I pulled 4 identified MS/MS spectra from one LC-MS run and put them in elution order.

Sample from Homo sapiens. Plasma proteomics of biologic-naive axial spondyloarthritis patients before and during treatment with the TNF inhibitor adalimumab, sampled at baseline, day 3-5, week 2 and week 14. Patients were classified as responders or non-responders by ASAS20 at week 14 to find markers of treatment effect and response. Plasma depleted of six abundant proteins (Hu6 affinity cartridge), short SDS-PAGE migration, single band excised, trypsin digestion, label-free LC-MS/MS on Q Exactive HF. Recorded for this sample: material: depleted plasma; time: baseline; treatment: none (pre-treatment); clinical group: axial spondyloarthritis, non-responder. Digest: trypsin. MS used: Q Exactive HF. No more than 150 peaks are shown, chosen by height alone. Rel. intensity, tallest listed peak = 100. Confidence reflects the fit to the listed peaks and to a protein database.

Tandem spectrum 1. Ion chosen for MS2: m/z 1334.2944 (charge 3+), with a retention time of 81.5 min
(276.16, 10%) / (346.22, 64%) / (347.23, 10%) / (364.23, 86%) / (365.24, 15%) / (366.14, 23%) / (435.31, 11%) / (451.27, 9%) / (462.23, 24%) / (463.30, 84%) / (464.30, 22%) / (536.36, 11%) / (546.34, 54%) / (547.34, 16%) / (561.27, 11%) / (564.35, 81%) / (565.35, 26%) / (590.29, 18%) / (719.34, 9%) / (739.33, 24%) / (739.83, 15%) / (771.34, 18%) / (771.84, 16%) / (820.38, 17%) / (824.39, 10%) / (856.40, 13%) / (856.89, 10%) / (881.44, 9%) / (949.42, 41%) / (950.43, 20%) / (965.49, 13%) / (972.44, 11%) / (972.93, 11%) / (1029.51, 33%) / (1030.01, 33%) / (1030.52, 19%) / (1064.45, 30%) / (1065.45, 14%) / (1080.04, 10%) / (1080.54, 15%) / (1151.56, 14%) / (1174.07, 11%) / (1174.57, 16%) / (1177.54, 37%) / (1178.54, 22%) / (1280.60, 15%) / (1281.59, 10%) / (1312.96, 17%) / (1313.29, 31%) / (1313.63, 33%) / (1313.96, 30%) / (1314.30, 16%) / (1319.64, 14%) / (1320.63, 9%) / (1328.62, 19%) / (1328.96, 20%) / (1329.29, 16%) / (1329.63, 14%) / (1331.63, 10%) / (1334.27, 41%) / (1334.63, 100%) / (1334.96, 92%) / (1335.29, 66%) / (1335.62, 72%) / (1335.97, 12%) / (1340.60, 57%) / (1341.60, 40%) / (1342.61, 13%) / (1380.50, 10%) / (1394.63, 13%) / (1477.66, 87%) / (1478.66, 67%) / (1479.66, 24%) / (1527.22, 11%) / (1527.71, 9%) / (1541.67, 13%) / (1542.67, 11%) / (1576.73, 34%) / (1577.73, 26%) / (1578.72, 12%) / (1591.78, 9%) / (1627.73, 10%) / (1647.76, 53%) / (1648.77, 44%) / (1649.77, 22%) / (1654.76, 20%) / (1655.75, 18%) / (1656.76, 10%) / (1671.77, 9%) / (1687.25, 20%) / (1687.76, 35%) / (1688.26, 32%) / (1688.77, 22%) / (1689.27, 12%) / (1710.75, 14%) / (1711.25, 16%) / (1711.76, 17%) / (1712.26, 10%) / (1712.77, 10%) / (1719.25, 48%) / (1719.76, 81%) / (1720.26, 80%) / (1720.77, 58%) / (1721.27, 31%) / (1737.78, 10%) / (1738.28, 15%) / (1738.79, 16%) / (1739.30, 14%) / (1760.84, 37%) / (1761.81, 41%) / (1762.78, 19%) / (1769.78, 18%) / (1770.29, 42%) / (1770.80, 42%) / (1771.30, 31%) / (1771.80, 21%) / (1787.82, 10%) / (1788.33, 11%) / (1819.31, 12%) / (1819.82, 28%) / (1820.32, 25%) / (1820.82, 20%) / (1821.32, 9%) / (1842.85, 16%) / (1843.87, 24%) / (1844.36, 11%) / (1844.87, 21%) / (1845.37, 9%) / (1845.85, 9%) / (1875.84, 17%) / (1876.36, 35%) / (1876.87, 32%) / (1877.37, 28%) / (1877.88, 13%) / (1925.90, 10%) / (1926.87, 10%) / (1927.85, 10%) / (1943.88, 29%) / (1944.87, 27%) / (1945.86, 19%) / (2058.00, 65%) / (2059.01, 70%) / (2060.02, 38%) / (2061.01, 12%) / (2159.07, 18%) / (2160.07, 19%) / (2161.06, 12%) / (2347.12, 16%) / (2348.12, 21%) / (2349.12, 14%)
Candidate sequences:
#1 HLIVTPSGC(+57.02)GEQ(+0.98)NM(+15.99)IGMTPTVIAVHYLDETEQWEK: 0.95
Protein: Complement C3 (C3, P01024) | Neutral mass: 3999.861 Da
Explained peaks: 276.16 is y2 +EK | 462.23 is y3 +W | 590.29 is y4 +Q | 719.34 is y5 +E | 820.38 is y6 +T | 949.42 is y7 +E | 1064.45 is y8 +D | 1177.54 is y9 +L | 1340.60 is y10 +Y | 1477.66 is y11 +H | 739.33 is y11^2+ | 1576.73 is y12 +V | 1647.76 is y13 +A | 824.39 is y13^2+ | 1760.84 is y14 +I | 2058.00 is y17 +PTV | 1029.51 is y17^2+ | 2159.07 is y18 +T | 1080.04 is y18^2+ | 2347.12 is y20 +GM | 1174.07 is y20^2+ | 1719.25 is y30^2+ | 1769.78 is y31^2+ +T | 1819.31 is y32^2+ +V | 364.23 is b3 +HLI | 463.30 is b4 +V | 564.35 is b5 +T | 965.49 is b9 | 1151.56 is b11 +GE | 1280.60 is b12 +Q(+0.98) | 1394.63 is b13 +N | 1541.67 is b14 +M(+15.99) | 771.34 is b14^2+ | 1654.76 is b15 +I | 856.40 is b16^2+ +G | 1943.88 is b18 +MT | 972.44 is b18^2+ | 1737.78 is y31-CH4SO^2+ | 346.22 is b3-H2O | 546.34 is b5-H2O | 1761.81 is b32-NH3^2+ | 435.31 is a4 | 536.36 is a5 | 1312.96 is precursor-CH4SO^3+ | 347.23 is b3-H2O isotope | 365.24 is b3 isotope | 464.30 is b4 isotope | 547.34 is b5-H2O isotope | 565.35 is b5 isotope | 739.83 is y11^2+ isotope | 771.84 is b14^2+ isotope | 950.43 is y7 isotope | 1030.01 is y17^2+ isotope | 1030.52 is y17^2+ 2nd isotope | 1065.45 is y8 isotope | 1080.54 is y18^2+ isotope | 1174.57 is y20^2+ isotope | 1178.54 is y9 isotope | 1281.59 is b12 isotope | 1313.29 is precursor-CH4SO^3+ isotope | 1313.63 is precursor-CH4SO^3+ 2nd isotope | 1313.96 is precursor-CH4SO^3+ 3rd isotope | 1341.60 is y10 isotope | 1342.61 is y10 2nd isotope | 1478.66 is y11 isotope | 1479.66 is y11 2nd isotope | 1542.67 is b14 isotope | 1577.73 is y12 isotope | 1578.72 is y12 2nd isotope | 1648.77 is y13 isotope | 1649.77 is y13 2nd isotope | 1655.75 is b15 isotope | 1656.76 is b15 2nd isotope | 1719.76 is y30^2+ isotope | 1720.26 is y30^2+ 2nd isotope | 1720.77 is y30^2+ 3rd isotope | 1738.28 is y31-CH4SO^2+ isotope | 1738.79 is y31-CH4SO^2+ 2nd isotope | 1739.30 is y31-CH4SO^2+ 3rd isotope | 1770.29 is y31^2+ isotope | 1770.80 is y31^2+ 2nd isotope | 1771.30 is y31^2+ 3rd isotope | 1819.82 is y32^2+ isotope | 1820.32 is y32^2+ 2nd isotope | 1820.82 is y32^2+ 3rd isotope | 2059.01 is y17 isotope | 2060.02 is y17 2nd isotope | 2061.01 is y17 3rd isotope | 2160.07 is y18 isotope | 2161.06 is y18 2nd isotope | 2348.12 is y20 isotope | 2349.12 is y20 2nd isotope

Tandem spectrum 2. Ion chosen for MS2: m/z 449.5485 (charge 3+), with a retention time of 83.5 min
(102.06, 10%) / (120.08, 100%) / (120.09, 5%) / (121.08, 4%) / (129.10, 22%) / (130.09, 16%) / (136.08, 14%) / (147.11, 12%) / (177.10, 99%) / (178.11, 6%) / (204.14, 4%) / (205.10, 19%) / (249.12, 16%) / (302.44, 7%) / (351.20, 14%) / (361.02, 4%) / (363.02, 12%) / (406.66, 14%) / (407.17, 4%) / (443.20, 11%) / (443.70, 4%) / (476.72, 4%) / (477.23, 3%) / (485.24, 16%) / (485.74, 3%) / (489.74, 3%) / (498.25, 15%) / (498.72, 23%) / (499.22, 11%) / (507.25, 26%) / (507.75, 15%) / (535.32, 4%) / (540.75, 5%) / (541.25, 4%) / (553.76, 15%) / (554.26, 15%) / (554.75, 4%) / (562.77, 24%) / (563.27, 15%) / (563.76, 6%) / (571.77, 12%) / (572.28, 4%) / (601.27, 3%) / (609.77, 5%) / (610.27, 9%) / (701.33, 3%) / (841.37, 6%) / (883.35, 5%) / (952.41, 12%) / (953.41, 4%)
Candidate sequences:
#1 GFEPTLEALFGK + a calcium ion in place of two protons (+37.947 Da) (site open): 0.90
Protein: Apolipoprotein B-100 (APOB, P04114) | Neutral mass: 1345.624 Da
Explained peaks: 147.11 is y1 +K | 204.14 is y2 +G | 351.20 is y3 +F | 535.32 is y5 +AL | 507.25 is y9^2+ | 571.77 is y10^2+ +E | 205.10 is b2 +GF | 883.35 is b8 | 129.10 is y1-H2O | 130.09 is y1-NH3 | 498.25 is y9-H2O^2+ | 562.77 is y10-H2O^2+ | 177.10 is a2 | 102.06 is Imm-E | 120.08 is Imm-F | 121.08 is Imm-F isotope | 178.11 is a2 isotope | 563.27 is y10-H2O^2+ isotope | 563.76 is y10-H2O^2+ 2nd isotope

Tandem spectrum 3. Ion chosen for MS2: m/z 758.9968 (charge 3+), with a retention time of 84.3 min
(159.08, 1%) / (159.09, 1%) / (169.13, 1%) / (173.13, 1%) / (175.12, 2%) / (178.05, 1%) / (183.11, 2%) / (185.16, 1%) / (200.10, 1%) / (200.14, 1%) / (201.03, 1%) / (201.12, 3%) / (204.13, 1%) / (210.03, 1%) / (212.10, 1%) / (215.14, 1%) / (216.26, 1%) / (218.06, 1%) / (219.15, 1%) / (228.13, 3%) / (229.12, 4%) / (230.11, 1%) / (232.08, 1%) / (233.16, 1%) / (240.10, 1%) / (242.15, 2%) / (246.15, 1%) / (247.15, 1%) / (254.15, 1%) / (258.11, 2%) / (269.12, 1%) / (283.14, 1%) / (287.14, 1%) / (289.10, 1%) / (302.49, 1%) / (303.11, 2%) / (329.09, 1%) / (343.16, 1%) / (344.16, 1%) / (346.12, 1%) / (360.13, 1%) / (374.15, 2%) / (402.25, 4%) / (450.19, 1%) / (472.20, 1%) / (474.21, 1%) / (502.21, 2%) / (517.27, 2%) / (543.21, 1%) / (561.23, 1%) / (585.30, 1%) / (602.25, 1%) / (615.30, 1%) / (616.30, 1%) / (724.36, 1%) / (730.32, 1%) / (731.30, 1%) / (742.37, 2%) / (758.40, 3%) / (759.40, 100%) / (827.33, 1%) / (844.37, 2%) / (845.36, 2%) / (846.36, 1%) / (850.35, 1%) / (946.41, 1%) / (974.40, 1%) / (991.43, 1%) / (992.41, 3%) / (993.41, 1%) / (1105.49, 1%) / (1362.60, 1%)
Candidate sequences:
#1 AAC(+57.02)AQLN(+0.98)DFLQEYGTQGC(+57.02)QV picked at isotope +1: 0.85
#2 something else: 0.15
Neutral mass: 2273.969 Da (M+1 peak)
Explained peaks: 246.15 is y2 +QV | 303.11 is b3 +AAC(+57.02) | 374.15 is b4 +A | 502.21 is b5 +Q | 615.30 is b6 +L | 730.32 is b7 +N(+0.98) | 992.41 is b9 +DF | 1105.49 is b10 +L | 1362.60 is b12 +QE | 228.13 is y2-H2O | 229.12 is y2-NH3 | 827.33 is b8-H2O | 974.40 is b9-H2O | 474.21 is a5 | 269.12 is internal-GTQ-H2O | 287.14 is internal-GTQ | 344.16 is internal-GTQG | 346.12 is internal-QGC(+57.02) | 360.13 is internal-C(+57.02)AQ | 472.20 is internal-QLN(+0.98)D | 247.15 is y2 isotope | 993.41 is b9 isotope

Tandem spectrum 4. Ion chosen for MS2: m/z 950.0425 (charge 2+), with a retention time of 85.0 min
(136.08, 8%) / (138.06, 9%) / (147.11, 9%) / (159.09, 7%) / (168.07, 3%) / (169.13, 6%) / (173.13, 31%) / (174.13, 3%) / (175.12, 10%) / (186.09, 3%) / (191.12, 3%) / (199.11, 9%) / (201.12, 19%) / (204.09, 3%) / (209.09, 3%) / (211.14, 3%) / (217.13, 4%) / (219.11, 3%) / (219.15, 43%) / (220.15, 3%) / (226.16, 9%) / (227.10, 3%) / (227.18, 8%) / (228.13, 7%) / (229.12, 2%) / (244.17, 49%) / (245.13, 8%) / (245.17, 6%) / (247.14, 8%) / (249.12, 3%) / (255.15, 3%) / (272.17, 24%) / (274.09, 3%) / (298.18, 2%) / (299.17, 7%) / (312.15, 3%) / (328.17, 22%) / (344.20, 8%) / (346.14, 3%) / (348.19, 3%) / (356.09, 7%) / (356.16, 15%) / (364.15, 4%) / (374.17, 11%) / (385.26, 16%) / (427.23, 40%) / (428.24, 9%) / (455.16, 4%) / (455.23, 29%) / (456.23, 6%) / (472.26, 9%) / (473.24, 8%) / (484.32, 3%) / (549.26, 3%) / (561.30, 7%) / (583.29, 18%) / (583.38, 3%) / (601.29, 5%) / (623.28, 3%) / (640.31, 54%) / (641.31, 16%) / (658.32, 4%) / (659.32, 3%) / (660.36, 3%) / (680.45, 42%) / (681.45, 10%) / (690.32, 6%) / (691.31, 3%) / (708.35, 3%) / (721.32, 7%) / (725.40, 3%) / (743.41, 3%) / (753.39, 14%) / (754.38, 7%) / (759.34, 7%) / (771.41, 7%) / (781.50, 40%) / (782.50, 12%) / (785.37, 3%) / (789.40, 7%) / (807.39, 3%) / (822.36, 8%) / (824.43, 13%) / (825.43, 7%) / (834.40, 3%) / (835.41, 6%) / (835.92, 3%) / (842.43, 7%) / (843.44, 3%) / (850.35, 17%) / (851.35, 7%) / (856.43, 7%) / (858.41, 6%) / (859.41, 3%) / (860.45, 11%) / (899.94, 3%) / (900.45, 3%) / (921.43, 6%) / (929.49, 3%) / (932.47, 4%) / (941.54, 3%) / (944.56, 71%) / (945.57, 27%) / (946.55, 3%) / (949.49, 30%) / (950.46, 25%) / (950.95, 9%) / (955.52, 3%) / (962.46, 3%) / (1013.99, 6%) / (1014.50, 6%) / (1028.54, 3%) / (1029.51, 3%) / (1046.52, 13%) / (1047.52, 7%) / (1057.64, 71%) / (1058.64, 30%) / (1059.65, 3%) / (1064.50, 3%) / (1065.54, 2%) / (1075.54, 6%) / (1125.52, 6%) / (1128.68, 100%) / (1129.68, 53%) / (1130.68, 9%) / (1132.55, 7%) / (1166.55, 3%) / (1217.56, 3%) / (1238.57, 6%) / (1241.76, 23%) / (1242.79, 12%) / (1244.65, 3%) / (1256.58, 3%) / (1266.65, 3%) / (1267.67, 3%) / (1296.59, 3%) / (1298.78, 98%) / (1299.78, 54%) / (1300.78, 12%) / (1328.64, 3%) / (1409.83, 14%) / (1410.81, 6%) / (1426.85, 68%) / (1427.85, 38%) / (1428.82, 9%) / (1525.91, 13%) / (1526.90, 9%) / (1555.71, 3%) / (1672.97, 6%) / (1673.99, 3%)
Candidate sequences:
#1 Q(+0.98)PFVQGLALYTPVVLPR: 0.99
Protein: Angiotensinogen (AGT, P01019) | Neutral mass: 1898.070 Da
Explained peaks: 175.12 is y1 +R | 272.17 is y2 +P | 385.26 is y3 +L | 484.32 is y4 +V | 583.38 is y5 +V | 680.45 is y6 +P | 781.50 is y7 +T | 944.56 is y8 +Y | 1057.64 is y9 +L | 1128.68 is y10 +A | 1241.76 is y11 +L | 1298.78 is y12 +G | 1426.85 is y13 +Q | 1525.91 is y14 +V | 1672.97 is y15 +F | 227.10 is b2 +Q(+0.98)P | 374.17 is b3 +F | 473.24 is b4 +V | 601.29 is b5 +Q | 658.32 is b6 +G | 771.41 is b7 +L | 842.43 is b8 +A | 955.52 is b9 +L | 255.15 is y2-NH3 | 209.09 is b2-H2O | 356.16 is b3-H2O | 455.23 is b4-H2O | 583.29 is b5-H2O | 640.31 is b6-H2O | 753.39 is b7-H2O | 754.38 is b7-NH3 | 824.43 is b8-H2O | 199.11 is a2 | 743.41 is a7 | 941.54 is precursor-NH3^2+ | 186.09 is internal-QG | 211.14 is internal-LP | 217.13 is internal-PF-CO | 219.15 is internal-FV-CO | 228.13 is internal-VQ | 245.13 is internal-PF | 247.14 is internal-FV | 298.18 is internal-TPV | 299.17 is internal-QGL | 344.20 is internal-PFV | 348.19 is internal-ALY | 472.26 is internal-PFVQ | 136.08 is Imm-Y | 220.15 is internal-FV-CO isotope | 456.23 is b4-H2O isotope | 641.31 is b6-H2O isotope | 659.32 is b6 isotope | 681.45 is y6 isotope | 782.50 is y7 isotope | 825.43 is b8-H2O isotope | 945.57 is y8 isotope | 1058.64 is y9 isotope | 1059.65 is y9 2nd isotope | 1129.68 is y10 isotope | 1130.68 is y10 2nd isotope | 1299.78 is y12 isotope | 1300.78 is y12 2nd isotope | 1427.85 is y13 isotope | 1526.90 is y14 isotope